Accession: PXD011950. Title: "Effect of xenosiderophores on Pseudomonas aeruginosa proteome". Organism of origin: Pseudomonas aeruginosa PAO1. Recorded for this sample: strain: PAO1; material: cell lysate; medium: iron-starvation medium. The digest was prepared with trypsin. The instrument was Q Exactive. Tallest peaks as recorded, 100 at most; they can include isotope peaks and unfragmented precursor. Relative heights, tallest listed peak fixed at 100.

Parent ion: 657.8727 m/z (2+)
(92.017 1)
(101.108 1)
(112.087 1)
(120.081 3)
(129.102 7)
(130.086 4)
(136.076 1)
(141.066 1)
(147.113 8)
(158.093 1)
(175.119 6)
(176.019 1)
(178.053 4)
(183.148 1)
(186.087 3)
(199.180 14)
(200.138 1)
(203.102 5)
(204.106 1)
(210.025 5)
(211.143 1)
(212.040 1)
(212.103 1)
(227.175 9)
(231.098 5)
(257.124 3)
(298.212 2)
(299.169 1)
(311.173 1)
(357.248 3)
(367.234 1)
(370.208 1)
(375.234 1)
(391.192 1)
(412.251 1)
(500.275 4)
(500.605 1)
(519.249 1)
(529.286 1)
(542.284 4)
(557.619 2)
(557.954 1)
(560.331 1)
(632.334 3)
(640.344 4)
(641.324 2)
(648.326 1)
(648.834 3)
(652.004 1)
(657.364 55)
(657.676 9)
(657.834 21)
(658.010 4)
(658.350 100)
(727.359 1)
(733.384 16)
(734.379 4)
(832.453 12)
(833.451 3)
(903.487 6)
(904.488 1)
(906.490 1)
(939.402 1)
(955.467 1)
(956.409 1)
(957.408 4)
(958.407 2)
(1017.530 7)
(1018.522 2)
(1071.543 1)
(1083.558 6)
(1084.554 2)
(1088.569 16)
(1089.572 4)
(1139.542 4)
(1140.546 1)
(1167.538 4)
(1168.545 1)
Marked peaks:
y(1) +R	175.119
y(3) +SE	391.192
y(4) +Q	519.249
y(5) +L	632.334
y(6) +T	733.384
y(7) +V	832.453
y(8) +A	903.487
y(9) +N	1017.530
y(10) +A	1088.569
b(2) +LL	227.175
b(3) +A	298.212
b(4) +N	412.251
y(1)-NH3	158.093
y(10)-NH3	1071.543
a(2)	199.180
AN internal	186.087
ANA internal	257.124
LAN internal	299.169
LANA internal	370.208
imm. R-NH3	112.087
y(7) 13C	833.451
y(8) 13C	904.488
y(10) 13C	1089.572
Possible peptides:
  LLANAVTLQSER: near certain, 99%
Elemental formula: C56H99N17O19
Calculated monoisotopic mass: 1313.7303 Da
Precursor mass error: +0.4 ppm
Bonds covered: 9 of 11
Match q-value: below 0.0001
Precursor neutral mass: 1313.731 Da